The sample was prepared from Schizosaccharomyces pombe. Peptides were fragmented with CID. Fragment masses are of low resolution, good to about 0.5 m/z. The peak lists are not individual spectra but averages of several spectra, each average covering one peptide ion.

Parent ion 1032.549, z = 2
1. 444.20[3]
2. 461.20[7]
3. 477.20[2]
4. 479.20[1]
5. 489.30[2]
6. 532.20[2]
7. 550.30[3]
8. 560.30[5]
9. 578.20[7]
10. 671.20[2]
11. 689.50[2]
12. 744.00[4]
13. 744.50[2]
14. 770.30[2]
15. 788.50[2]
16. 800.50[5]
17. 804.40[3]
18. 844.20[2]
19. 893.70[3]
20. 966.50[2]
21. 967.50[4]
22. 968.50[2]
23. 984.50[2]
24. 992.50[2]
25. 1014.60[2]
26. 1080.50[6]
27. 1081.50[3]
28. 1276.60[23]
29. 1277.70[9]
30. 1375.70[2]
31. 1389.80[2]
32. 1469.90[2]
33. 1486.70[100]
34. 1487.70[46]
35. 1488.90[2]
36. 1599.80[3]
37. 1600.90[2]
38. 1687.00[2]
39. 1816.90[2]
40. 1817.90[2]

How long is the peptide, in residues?
The peptide has 18 residues.

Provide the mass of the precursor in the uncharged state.
In daltons, 2063.083, from (m/z − 1.00728) × 2.

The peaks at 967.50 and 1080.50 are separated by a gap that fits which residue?
The peaks are 113.00 apart, matching leucine or isoleucine (L/I) with residue mass 113.08.

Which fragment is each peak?
y_4 477.20
y_6 689.50
y_7 804.40
y_8 967.50
y_9 1080.50
y_11 1276.60
y_13 1486.70
y_13(2+) 744.00
y_14 1599.80
y_14(2+) 800.50
y_15(2+) 844.20
y_16(2+) 893.70
b_5 578.20
b_9 984.50
b_12 1375.70
b_16 1816.90
y_6-18 671.20
b_5-18 560.30
b_7-18 770.30
b_9-18 966.50
a_5 550.30
y_8 iso1 968.50
y_9 iso1 1081.50
y_11 iso1 1277.70
y_13 iso1 1487.70
y_14 iso1 1600.90
b_16 iso1 1817.90

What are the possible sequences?
YDVSLPLPVLYDLVNDTK 0.99

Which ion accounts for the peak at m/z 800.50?
Ion y_14(2+) is the peak at m/z 800.50: the last 14 residues (LPLPVLYDLVNDTK), charge 2+.